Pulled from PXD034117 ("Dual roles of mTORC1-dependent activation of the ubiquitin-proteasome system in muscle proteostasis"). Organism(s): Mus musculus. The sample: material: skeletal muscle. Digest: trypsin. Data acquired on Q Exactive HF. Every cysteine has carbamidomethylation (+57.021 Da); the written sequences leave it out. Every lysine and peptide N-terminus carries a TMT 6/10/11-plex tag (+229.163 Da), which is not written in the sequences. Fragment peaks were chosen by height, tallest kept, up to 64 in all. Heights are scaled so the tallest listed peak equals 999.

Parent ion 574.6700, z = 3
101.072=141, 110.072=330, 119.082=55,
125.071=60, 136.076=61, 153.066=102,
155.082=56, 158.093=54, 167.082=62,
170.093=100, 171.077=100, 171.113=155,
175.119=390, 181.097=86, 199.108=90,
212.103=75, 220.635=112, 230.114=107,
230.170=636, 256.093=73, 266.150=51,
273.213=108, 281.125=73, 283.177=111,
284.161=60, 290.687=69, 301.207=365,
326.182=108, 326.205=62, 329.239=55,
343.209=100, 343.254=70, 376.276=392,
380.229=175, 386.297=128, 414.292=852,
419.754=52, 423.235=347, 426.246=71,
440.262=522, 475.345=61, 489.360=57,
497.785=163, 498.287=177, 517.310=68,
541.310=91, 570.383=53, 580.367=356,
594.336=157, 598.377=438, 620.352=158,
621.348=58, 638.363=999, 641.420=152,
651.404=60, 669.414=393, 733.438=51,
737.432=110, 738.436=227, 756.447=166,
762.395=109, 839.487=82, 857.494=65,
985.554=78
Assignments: 175.119 (y1), 343.209 (y3), 440.262 (y4), 220.635 (y4 2+), 541.310 (y5), 638.363 (y6), 737.432 (y7), 301.207 (b1), 414.292 (b2), 598.377 (b4), 669.414 (b5), 756.447 (b6), 857.494 (b7), 985.554 (b8), 158.093 (y1-NH3), 326.182 (y3-NH3), 423.235 (y4-NH3), 620.352 (y6-H2O), 580.367 (b4-H2O), 651.404 (b5-H2O), 738.436 (b6-H2O), 839.487 (b7-H2O), 273.213 (a1), 386.297 (a2), 570.383 (a4), 641.420 (a5), 171.113 (internal-PT-CO), 181.097 (internal-PT-H2O), 199.108 (internal-PT), 212.103 (internal-TQ-H2O), 230.114 (internal-TQ), 266.150 (internal-PPA), 101.072 (imm Q), 230.170 (whole tag)
Proposed peptide: ALPSASTQVPTPPAR 0.90
PTMs: only the fixed ones
Formula: C73[13C]4H129N20[15N]O23
Precursor error: +12.0 ppm
Protein: Alpha-protein kinase 3 (Alpk3, Q924C5)
Observed mass: 1720.988 Da
Stretches of unproven order: P3-S4, P13-A14